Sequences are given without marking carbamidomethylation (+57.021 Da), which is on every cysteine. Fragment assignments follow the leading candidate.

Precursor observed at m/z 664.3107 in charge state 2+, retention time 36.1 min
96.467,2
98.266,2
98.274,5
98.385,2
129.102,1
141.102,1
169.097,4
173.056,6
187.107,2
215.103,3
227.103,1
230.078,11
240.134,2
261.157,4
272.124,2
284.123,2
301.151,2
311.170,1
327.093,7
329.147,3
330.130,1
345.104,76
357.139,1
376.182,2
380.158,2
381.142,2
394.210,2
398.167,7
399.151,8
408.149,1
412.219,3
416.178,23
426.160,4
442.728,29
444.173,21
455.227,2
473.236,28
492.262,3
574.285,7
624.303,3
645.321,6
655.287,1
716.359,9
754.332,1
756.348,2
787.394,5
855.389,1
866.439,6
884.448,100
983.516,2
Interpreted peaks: 261.157: y3; 376.182: y4; 473.236: y5; 574.285: y6; 645.321: y7; 716.359: y8; 787.394: y9; 884.448: y10; 442.728: y10++; 983.516: y11; 492.262: y11++; 173.056: b2; 230.078: b3; 345.104: b4; 444.173: b5; 754.332: b9; 855.389: b10; 129.102: y1-H2O; 187.107: y2-NH3; 866.439: y10-H2O; 327.093: b4-H2O; 426.160: b5-H2O; 416.178: a5; 141.102: internal-PA-CO; 169.097: internal-PA; 215.103: internal-DV; 240.134: internal-PAA; 272.124: internal-GDV; 311.170: internal-PAAA; 329.147: internal-GGDV; 412.219: internal-PAAAT
Plausible peptides:
1. DGGDVPAAATPN(+0.98)GGK (confidence 98%)
Molecular formula: C54H86N16O23; Mass error: +1.3 ppm; Intensity explained: 89%; Protein's organism: Pristionchus pacificus

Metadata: The study's record names Caenorhabditis briggsae and Pristionchus pacificus. Enzymatic digestion was performed using trypsin. Peptides were fragmented with HCD and the spectra were recorded on Q Exactive Plus.